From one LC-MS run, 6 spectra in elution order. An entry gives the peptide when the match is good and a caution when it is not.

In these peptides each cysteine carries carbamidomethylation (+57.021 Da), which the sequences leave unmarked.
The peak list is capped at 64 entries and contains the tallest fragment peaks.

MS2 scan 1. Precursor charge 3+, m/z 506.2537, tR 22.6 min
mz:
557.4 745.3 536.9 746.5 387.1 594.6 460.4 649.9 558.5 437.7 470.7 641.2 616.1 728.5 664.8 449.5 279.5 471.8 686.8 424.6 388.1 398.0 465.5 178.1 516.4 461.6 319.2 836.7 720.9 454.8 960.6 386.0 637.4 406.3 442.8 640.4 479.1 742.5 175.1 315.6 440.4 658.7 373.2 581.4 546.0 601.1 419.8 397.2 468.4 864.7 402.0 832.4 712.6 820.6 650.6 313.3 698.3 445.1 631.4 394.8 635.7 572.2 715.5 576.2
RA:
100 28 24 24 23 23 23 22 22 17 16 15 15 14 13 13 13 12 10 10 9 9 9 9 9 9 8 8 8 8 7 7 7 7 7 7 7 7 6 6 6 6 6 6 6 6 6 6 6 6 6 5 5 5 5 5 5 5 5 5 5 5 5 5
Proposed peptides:
#1 SNQN(deam)GKDSKPSTPR [95%]
Modified residues: deamidation on N4
Error: +7.6 ppm
Intensity explained: 40%
Bonds covered: 9 of 13
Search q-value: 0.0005
Marked peaks:
y1 175.1
y5++ 279.5
y7++ 387.1
y4 460.4
y10++ 536.9
y5 557.4
y5 isotope 558.5
y11++ 594.6
y12++ 658.7
y13++ 715.5
b7 745.3
b8 832.4
b9 960.6

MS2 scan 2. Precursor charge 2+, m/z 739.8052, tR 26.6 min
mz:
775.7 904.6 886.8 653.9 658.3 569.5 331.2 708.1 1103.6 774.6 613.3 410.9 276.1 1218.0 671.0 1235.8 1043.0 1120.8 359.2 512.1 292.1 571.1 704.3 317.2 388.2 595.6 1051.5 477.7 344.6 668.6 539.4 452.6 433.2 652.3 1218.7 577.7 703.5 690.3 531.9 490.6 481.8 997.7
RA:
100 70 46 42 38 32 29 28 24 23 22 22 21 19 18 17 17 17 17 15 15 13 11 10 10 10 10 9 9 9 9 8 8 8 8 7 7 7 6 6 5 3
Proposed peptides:
#1 GDDASEEGQN(deam)GSSPK [35%]
#2 GDDASEEGQ(deam)NGSSPK [5%]
Same sequence; the site is what is uncertain.
Marked peaks (top candidate):
y3 or a4 331.2
b4 359.2
y13++ 653.9
b7 704.3
y8 775.7
y9 904.6
y11-NH3 1103.6
y11 1120.8
b13-NH3 1218.7
b13 1235.8

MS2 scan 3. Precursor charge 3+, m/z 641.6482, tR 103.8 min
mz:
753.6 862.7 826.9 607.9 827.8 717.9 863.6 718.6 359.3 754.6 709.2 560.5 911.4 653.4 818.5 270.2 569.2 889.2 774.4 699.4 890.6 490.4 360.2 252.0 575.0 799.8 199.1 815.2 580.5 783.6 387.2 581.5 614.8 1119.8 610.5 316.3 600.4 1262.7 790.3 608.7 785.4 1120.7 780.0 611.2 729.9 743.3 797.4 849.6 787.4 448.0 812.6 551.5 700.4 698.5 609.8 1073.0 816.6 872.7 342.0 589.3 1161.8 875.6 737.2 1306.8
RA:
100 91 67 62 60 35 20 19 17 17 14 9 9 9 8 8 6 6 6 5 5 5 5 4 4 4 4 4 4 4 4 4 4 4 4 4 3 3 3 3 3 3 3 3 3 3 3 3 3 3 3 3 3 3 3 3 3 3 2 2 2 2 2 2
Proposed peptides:
#1 TPAFAESVTEGDVRWEK as its M+1 isotope [80%]
Marked peaks:
b2 199.1
b3 270.2
y5++ 359.3
y9++ 560.5
y16+++ 607.9
y11++ 653.4
y5-H2O 699.4
y5-H2O isotope 700.4
y12-H2O++ 709.2
y12++ 717.9
y13++ 753.6
b8-H2O 785.4
y14++ 826.9
y15++ 862.7
y16++ 911.4
y9 1119.8
y9 isotope 1120.7

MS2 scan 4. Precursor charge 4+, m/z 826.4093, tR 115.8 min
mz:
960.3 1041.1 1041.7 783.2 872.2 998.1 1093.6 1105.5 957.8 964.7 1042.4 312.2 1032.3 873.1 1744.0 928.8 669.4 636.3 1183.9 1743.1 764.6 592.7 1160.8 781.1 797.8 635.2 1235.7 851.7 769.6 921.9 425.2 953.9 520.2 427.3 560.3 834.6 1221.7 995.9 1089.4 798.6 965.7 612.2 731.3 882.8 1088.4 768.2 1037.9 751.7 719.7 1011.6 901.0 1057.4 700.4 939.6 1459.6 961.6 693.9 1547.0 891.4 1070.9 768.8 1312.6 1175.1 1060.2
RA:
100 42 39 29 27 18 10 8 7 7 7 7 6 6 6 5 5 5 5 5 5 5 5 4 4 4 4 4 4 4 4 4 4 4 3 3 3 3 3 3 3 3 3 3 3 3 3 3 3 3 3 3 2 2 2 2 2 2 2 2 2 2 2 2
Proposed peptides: no peptide assigned

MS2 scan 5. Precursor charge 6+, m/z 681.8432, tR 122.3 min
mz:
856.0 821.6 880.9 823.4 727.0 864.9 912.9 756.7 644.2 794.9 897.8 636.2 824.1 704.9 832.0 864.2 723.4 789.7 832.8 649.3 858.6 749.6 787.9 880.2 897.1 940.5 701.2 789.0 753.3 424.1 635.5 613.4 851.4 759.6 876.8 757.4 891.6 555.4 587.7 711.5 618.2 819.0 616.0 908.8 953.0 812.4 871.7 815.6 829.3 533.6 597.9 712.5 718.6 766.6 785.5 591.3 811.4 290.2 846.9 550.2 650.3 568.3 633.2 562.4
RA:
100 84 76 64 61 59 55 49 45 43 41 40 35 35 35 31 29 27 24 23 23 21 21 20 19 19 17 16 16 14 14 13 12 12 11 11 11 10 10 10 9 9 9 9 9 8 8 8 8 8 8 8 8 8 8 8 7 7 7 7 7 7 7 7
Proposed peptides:
#1 GSYMEVEDNRSQVETDDLILKPGVVHVIDIDRGEEK as its M+1 isotope [60%]
#2 GSYMEVEDN(deam)RSQVETDDLILKPGVVHVIDIDRGEEK [20%]
#3 GSYMEVEDNRSQ(deam)VETDDLILKPGVVHVIDIDRGEEK [5%]
Either deamidation, or the instrument picked a heavier isotope.
Marked peaks (top candidate):
b3-H2O 290.2
b5-H2O 550.2
b5 568.3
b10++ 591.3
y5 618.2
b6-H2O 649.3
b6-H2O isotope 650.3
y22+++ 821.6
y7-NH3 829.3
y15++ 832.0
y23+++ 864.2

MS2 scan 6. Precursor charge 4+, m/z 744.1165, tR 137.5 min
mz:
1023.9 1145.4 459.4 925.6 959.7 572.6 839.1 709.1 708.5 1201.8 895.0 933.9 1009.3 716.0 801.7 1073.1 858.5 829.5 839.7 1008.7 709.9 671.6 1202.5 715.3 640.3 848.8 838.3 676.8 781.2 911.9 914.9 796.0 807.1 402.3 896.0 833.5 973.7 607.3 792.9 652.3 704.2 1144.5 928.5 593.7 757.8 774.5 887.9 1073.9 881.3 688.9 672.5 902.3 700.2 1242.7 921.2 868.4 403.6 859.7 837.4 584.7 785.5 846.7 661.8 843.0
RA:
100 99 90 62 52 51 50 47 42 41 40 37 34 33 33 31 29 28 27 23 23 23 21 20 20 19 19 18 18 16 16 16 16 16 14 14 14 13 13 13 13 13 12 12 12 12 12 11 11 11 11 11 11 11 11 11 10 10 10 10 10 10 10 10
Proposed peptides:
#1 RVTNDAREN(deam)EMDENLEQVSGIIGNLR [45%]
#2 RVTN(deam)DARENEMDENLEQVSGIIGNLR [30%]
#3 RVTNDAR(cit)ENEMDENLEQVSGIIGNLR [10%]
#4 R(cit)VTNDARENEMDENLEQVSGIIGNLR [5%]
Same sequence; the site is what is uncertain.
Marked peaks (top candidate):
y3 402.3
y4 459.4
y5 572.6
b6-NH3 or b16+++ 640.3
b18+++ 716.0
b21+++ 801.7
y8 829.5
b14++ 838.3
b17++ 1023.9
b18++ 1073.1
b20++ 1145.4
b21++ 1201.8

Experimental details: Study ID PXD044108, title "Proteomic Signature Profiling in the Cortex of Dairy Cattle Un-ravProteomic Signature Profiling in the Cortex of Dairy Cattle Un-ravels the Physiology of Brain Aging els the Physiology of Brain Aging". Source organism: Bos taurus. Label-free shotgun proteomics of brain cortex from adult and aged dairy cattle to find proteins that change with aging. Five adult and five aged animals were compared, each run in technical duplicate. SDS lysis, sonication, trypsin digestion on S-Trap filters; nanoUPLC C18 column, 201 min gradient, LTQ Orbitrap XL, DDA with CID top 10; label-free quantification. Sample conditions: material: brain cortex; health: healthy; treatment: aged (16-24 years). The peptides result from digestion with trypsin. Fragmentation type: CID. Fragment tolerance: 0.5 m/z.